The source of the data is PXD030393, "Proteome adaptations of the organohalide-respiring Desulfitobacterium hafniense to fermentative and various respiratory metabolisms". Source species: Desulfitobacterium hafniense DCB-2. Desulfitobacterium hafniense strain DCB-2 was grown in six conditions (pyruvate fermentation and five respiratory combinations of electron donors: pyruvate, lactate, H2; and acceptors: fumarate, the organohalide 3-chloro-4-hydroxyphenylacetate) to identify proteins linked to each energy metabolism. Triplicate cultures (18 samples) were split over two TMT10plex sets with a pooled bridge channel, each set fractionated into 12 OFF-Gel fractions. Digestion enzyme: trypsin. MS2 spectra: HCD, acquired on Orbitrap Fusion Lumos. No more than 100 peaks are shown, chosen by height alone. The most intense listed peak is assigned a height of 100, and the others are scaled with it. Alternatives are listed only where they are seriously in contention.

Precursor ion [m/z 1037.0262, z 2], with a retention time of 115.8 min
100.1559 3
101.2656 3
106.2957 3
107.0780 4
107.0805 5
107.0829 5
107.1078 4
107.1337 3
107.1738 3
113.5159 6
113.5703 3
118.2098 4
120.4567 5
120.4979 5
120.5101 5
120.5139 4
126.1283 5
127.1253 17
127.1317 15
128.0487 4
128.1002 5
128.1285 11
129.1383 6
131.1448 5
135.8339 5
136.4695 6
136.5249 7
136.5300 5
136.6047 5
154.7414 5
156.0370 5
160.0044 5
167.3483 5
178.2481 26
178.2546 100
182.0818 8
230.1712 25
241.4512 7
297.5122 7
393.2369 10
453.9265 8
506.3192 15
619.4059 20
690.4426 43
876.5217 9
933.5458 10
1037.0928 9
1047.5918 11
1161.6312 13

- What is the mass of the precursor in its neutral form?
  2072.038 Da, calculated as (m/z − 1.00728) × 2.

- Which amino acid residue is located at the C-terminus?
  Y = tyrosine.

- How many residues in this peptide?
  Number of residues: 16.

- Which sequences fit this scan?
  [+229.1629]-YLLAWGNNPAVTM[+15.9949]QSY
Estimated confidence: high
Also possible: [+229.1629]-YLLAWGNNP[+15.9949]AVTMQSY (very low)
The site of the modification is ambiguous.

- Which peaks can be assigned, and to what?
  - y1, 182.0818
- b1, 393.2369
- b2, 506.3192
- b3, 619.4059
- b4, 690.4426
- b5, 876.5217
- b6, 933.5458
- b7, 1047.5918
- b8, 1161.6312
- intact tag, 230.1712
- reporter ion, 126.1283
- reporter ion, 127.1253
- reporter ion, 127.1317
- reporter ion, 128.1285
- reporter ion, 129.1383
- reporter ion, 131.1448

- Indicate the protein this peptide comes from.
  Molybdopterin oxidoreductase (Dhaf_3471, B8FQ28), residues 211 to 226.

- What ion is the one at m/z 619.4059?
  The identity of the m/z 619.4059 peak is b3: the first 3 residues (YLL), charge 1+.